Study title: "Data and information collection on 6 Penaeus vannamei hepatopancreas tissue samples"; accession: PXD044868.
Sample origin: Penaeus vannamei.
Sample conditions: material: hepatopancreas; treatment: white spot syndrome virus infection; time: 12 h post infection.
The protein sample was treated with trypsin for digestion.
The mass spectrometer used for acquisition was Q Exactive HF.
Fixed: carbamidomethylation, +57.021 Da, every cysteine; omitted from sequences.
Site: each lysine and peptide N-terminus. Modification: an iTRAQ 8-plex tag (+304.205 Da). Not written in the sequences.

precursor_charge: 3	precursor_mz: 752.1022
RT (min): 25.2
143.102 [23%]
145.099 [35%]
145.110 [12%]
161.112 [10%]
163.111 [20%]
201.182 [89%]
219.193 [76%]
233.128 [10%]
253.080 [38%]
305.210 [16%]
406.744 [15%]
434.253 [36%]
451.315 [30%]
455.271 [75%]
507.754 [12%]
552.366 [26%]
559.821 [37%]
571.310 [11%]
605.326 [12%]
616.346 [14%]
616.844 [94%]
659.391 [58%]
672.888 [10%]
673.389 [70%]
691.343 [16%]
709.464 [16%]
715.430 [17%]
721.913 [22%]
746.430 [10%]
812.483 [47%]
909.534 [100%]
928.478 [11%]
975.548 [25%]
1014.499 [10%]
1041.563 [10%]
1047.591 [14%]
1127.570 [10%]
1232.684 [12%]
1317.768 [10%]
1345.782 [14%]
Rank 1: EHKDNLPPYTK
Match probability: 0.99
Mass error: -1.7 ppm | Intensity explained: 55% | Order not shown by the fragments: K3-D4
Peak labels: [(909.534, "y5"), (616.844, "b5++"), (455.271, "y5++"), (673.389, "b6++"), (812.483, "y4"), (559.821, "b4++"), (434.253, "b1"), (451.315, "y1"), (552.366, "y2"), (721.913, "b7++"), (715.430, "y3"), (305.210, "whole tag"), (406.744, "y4++"), (1345.782, "b6"), (1232.684, "b5"), (571.310, "b2"), (746.430, "p-NH3+++"), (1317.768, "a6")]